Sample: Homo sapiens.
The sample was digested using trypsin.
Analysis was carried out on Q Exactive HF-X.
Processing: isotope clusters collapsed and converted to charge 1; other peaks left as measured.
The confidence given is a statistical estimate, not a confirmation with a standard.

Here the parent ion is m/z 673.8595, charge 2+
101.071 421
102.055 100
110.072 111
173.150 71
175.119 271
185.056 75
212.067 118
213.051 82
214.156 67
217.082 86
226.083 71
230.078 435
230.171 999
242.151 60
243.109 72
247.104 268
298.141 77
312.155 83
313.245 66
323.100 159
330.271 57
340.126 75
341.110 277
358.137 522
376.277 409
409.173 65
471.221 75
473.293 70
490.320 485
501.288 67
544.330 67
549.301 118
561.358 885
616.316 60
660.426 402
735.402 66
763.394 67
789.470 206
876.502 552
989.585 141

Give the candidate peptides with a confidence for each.
- DNQLSEVANK[+229.1629] | 0.99

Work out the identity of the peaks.
376.277: y1+ | 490.320: y2+ | 561.358: y3+ | 660.426: y4+ | 789.470: y5+ | 876.502: y6+ | 989.585: y7+ | 230.078: b2+ | 358.137: b3+ | 471.221: b4+ | 473.293: y2-NH3+ | 544.330: y3-NH3+ | 212.067: b2-H2O+ | 213.051: b2-NH3+ | 340.126: b3-H2O+ | 341.110: b3-NH3+ | 214.156: QL-CO internal | 217.082: SE internal | 242.151: QL internal | 243.109: NQ internal | 101.071: Q immonium | 102.055: E immonium | 230.171: whole tag